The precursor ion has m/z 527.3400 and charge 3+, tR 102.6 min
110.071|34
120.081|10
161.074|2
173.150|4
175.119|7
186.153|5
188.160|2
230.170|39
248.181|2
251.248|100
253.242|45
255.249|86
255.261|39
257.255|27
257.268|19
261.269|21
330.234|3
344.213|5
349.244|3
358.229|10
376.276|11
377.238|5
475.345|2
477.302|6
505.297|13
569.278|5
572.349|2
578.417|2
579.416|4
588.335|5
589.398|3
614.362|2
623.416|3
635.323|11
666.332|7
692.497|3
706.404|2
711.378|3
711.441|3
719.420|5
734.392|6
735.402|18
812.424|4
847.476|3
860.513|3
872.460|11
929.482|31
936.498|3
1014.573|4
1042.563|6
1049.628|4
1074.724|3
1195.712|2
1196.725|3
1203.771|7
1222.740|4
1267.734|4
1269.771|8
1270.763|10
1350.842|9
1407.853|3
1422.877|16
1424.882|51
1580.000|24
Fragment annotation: intact tag (230.170), p (1580.000), b3 (635.323), y1 (376.276), imm F (120.081), y6 (1203.771), b4 (734.392), b1 (377.238), b5 (847.476), a1 (349.244), y5 (1074.724)
Ranked matches: {"(tmt)-FEEVLK(tmt)K(tmt)": "fairly confident, 90%"}
Modified residues: a TMT 6/10/11-plex tag on the N-terminus, a TMT 6/10/11-plex tag on K6 and a TMT 6/10/11-plex tag on K7; Formula: C66[13C]12H129N12[15N]3O18; Precursor error: +1.8 ppm; Share of listed intensity explained: 15%; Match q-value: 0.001; Taxon: Cyprinodon variegatus; Measured neutral mass: 1578.998 Da; Residues whose order the peaks leave open: none

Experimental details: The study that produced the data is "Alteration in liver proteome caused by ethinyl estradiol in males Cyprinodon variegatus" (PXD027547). The sample was obtained from Cyprinodon variegatus. Sample details: run type: fraction series; material: liver; sex: male; TMT mix: 5 ethinyl estradiol 100 ng/L pools and 5 solvent control (DMSO) pools; time: 7 days exposure. Protease used: trypsin. Analysis was carried out on LTQ Orbitrap Elite.